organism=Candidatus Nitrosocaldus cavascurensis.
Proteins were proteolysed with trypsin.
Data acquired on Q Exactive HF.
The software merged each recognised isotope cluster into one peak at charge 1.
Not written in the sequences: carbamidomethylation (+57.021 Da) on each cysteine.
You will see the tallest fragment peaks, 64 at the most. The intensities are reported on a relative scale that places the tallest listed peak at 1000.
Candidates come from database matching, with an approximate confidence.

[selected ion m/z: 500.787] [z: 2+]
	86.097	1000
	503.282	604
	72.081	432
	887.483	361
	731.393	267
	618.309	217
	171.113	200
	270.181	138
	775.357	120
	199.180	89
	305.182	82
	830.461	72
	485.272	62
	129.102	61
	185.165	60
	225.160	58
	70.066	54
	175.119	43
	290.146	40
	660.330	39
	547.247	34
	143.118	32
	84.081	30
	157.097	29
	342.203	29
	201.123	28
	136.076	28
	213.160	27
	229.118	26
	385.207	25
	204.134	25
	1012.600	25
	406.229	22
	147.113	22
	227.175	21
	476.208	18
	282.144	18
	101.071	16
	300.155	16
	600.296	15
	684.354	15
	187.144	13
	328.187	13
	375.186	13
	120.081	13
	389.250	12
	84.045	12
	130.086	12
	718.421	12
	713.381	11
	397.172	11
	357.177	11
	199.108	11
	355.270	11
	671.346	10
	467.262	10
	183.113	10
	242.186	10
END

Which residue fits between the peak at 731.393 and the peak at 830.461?
The spacing comes out at 99.068. That corresponds to valine (V), residue mass 99.068.

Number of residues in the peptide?
10 residues in total.

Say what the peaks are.
70.066: immonium P, 72.081: immonium V, 84.081: immonium K-NH3, 86.097: immonium L/I, 129.102: y1-H2O, 130.086: y1-NH3, 143.118: a2, 147.113: y1, 157.097: int. GV, 171.113: b2, 185.165: int. VL-CO, 199.108: int. PT, 201.123: int. LD-CO, 204.134: y2, 213.160: int. VL, 229.118: int. LD, 242.186: a3, 270.181: b3, 282.144: int. PTT-H2O, 300.155: int. PTT, 305.182: y3, 328.187: int. VLD, 357.177: int. PTTG, 385.207: int. GVLD, 406.229: y4, 485.272: y5-H2O, 503.282: y5, 600.296: y6-H2O, 618.309: y6, 713.381: y7-H2O, 731.393: y7, 830.461: y8, 887.483: y9

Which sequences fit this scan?
1. IGVLDPTTGK, probability 0.99

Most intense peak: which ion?
Peak m/z 86.097 -> immonium L/I: the immonium ion of leucine or isoleucine.

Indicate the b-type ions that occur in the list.
b2 and b3.

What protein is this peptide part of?
Putative Copper resistance D domain protein (NCAV_1576, A0A2K5ASY5), residues 826 to 835.

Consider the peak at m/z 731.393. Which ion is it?
What appears at m/z 731.393 is y7, namely the last 7 residues (LDPTTGK), charge 1+.